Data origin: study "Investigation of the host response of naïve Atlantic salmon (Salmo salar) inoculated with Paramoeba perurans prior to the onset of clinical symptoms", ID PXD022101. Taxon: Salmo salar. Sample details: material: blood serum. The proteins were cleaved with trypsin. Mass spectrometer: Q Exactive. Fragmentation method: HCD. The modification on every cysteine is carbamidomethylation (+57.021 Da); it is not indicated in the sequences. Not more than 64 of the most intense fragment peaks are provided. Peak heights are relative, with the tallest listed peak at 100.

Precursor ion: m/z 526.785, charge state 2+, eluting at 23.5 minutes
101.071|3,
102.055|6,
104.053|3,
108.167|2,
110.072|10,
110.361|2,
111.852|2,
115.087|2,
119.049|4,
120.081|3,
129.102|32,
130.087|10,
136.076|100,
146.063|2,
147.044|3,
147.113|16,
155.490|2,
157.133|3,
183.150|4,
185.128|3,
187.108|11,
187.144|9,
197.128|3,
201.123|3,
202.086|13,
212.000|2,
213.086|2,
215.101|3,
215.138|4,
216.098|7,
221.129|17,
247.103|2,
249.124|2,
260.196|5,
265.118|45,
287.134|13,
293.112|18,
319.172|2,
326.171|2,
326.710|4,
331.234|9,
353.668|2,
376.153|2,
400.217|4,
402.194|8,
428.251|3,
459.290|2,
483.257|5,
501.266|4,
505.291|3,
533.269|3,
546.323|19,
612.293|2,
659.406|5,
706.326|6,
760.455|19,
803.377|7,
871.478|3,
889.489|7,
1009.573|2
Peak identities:
147.113	y1
260.196	y2
331.234	y3
459.290	y4
546.323	y5
659.406	y6
760.455	y7
889.489	y8
293.112	b2
129.102	y1-H2O
130.087	y1-NH3
871.478	y8-H2O
376.153	b3-H2O
265.118	a2
157.133	internal AI-CO
185.128	internal AI
187.144	internal TI-CO
197.128	internal TI-H2O
201.123	internal IS
215.138	internal TI
216.098	internal SQ
287.134	internal SQA
400.217	internal ISQA
101.071	imm Q
102.055	imm E
136.076	imm Y
Assignment: YETISQAIK
Confidence: 99%
Modifications: none | Calculated mass: 1051.5550 Da | Backbone bonds with an ion: 8 of 8 | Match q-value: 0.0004 | Source protein: Apolipoprotein A-I (APOA1, B5XBH3) | Precursor neutral mass: 1051.555 Da